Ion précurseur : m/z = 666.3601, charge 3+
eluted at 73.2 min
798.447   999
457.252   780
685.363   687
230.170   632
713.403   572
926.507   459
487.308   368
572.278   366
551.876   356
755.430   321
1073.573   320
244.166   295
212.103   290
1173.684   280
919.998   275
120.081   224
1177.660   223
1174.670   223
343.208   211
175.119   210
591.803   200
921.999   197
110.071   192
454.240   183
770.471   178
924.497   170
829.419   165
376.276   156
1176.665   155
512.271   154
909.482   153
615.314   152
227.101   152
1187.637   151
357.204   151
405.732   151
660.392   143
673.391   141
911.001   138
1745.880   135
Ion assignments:
175.119 → y1
343.208 → y3
457.252 → y4
572.278 → y5
685.363 → y6
798.447 → y7
926.507 → y8
1073.573 → y9
487.308 → b2
713.403 → b4
357.204 → b4²⁺
405.732 → b5²⁺
924.497 → b6
909.482 → y8-NH3
454.240 → b6-NH3²⁺
591.803 → b8-NH3²⁺
212.103 → int. PN
227.101 → int. EP
120.081 → imm. F
230.170 → tag ion
Matches:
  K[+229.1629]EPEPNFQLLDNPAR - confident, 98%
Mods: a TMT 6/10/11-plex tag on K1
Elemental formula: C86[13C]4H142N23[15N]O27
Monoisotopic mass: 1996.0581 Da
Share of listed intensity explained: 64%
Cleavages seen: 11 of 14
Taxon: Felis catus
Residues the ladder does not order: K1-E2, P3-E4, P13-A14

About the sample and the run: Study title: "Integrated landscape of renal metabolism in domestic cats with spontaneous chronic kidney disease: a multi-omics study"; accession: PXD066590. The sample was prepared from Felis catus. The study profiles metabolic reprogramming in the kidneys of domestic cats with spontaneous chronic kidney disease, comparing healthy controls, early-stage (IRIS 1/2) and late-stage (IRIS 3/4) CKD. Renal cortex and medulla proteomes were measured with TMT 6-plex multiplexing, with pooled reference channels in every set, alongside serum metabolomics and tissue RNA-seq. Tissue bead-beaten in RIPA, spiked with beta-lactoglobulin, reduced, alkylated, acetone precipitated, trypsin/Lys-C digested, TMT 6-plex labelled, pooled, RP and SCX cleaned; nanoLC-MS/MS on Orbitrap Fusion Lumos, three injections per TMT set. Proteins were cut into peptides with trypsin. The data come from Orbitrap Fusion Lumos.